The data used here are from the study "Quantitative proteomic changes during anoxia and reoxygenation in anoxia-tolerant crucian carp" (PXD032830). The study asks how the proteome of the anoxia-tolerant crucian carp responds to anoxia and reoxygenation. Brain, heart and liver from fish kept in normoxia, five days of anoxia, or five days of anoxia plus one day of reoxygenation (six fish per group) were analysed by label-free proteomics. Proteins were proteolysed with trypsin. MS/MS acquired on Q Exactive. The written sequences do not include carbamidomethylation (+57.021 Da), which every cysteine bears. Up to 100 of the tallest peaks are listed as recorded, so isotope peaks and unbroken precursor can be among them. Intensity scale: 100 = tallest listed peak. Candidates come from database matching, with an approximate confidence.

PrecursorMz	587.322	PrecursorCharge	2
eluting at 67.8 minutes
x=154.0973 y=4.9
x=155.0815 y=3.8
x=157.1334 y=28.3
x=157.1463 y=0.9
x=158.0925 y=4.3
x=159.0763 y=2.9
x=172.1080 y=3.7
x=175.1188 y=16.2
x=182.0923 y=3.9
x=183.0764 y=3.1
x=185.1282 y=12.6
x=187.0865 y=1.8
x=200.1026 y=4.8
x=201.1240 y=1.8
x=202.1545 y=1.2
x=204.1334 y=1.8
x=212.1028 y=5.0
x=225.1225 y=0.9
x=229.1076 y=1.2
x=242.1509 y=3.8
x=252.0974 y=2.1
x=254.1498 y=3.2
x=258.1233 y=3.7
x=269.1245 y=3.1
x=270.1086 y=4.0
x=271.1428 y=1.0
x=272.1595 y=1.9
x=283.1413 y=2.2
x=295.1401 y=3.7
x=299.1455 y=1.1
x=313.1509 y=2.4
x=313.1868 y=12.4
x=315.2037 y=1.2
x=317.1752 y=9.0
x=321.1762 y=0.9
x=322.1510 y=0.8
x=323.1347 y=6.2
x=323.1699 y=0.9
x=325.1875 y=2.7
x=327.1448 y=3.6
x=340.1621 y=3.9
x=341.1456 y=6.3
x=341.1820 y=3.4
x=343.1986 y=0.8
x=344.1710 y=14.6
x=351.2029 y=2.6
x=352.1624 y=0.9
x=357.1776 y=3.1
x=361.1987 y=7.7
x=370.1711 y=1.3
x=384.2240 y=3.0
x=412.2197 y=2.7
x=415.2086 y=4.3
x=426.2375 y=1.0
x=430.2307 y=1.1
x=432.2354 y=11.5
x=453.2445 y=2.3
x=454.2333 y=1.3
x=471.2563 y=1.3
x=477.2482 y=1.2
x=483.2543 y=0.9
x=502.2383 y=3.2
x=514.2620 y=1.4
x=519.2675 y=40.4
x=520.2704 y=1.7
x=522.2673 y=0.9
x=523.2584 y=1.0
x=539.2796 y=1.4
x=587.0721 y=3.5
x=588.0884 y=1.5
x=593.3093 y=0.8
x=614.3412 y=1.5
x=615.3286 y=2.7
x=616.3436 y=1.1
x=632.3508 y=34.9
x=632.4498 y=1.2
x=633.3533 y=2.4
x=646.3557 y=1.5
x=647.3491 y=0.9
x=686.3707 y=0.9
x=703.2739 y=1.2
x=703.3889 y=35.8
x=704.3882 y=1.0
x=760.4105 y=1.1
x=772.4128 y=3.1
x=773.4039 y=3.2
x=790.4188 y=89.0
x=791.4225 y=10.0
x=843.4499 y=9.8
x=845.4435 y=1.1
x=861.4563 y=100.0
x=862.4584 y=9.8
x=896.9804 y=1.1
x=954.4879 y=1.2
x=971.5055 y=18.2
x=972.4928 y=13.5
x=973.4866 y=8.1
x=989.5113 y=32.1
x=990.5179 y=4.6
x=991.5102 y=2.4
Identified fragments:
* 175.12 = y1 +R
* 361.20 = y2 +W
* 432.24 = y3 +A
* 519.27 = y4 +S
* 632.35 = y5 +L
* 703.39 = y6 +A
* 790.42 = y7 +S
* 861.46 = y8 +A
* 989.51 = y9 +Q
* 185.13 = b2 +AL
* 313.19 = b3 +Q
* 384.22 = b4 +A
* 471.26 = b5 +S
* 158.09 = y1-NH3
* 344.17 = y2-NH3
* 415.21 = y3-NH3
* 502.24 = y4-NH3
* 614.34 = y5-H2O
* 615.33 = y5-NH3
* 772.41 = y7-H2O
* 843.45 = y8-H2O
* 971.51 = y9-H2O
* 972.49 = y9-NH3
* 453.24 = b5-H2O
* 454.23 = b5-NH3
* 157.13 = a2
* 159.08 = internal-AS
* 172.11 = internal-QA-CO
* 200.10 = internal-QA
* 201.12 = internal-LS
* 242.15 = internal-LQ
* 254.15 = internal-SAL-H2O
* 258.12 = internal-AW
* 272.16 = internal-SAL
* 343.20 = internal-ASAL
* 520.27 = y4 iso1
* 633.35 = y5 iso1
* 704.39 = y6 iso1
* 791.42 = y7 iso1
* 862.46 = y8 iso1
* 990.52 = y9 iso1
Top hit: ALQASALSAWR
Certainty: almost certain, 99%
Molecular formula: C52H84N16O15
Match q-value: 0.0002
Observed mass: 1172.629 Da
Order not fixed by the main ion series: A1-L2